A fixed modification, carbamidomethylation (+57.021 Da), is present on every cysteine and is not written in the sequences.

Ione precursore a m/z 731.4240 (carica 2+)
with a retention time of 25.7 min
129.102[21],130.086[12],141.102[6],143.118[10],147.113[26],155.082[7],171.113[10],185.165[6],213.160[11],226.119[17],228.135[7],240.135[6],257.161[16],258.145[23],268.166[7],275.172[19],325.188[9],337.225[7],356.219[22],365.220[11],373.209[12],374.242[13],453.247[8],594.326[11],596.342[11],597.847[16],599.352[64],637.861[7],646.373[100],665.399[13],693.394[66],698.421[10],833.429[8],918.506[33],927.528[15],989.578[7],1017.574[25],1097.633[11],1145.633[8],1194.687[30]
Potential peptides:
1. VAPPGLTQVPQVQK (confidence 99%)
Modifications: none; Molecular formula: C66H112N18O19; Calculated mass: 1460.8351 Da; Error: -1.1 ppm; Share of listed intensity explained: 69%; Protein: Sodium/potassium-transporting ATPase subunit beta-1 (ATP1B1, P08251); Residues: 73-86; Protein's organism: Gallus gallus; Neutral mass: 1460.833 Da
Explained peaks:
  147.113 y1
  275.172 y2
  374.242 y3
  599.352 y5
  698.421 y6
  927.528 y8
  1097.633 y10
  1194.687 y11
  597.847 y11++
  646.373 y12++
  171.113 b2
  268.166 b3
  365.220 b4
  129.102 y1-H2O
  130.086 y1-NH3
  257.161 y2-H2O
  258.145 y2-NH3
  637.861 y12-NH3++
  143.118 a2
  337.225 a4
  155.082 internal PG
  226.119 internal PQ
  228.135 internal QV
  325.188 internal QVP
  453.247 internal QVPQ
  594.326 internal PPGLTQ
  596.342 internal PGLTQV

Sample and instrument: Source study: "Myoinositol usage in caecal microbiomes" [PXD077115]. The sample was prepared from Gallus gallus. Sample details: material: enrichment culture cell pellet from caecal digesta; treatment: 13C-labelled myo-inositol, 1 mM; dose: 1 mM; time: 8 hour incubation; medium: anaerobic minimal medium, 39 °C. Digestion protease: trypsin. Setup: Q Exactive HF, HCD.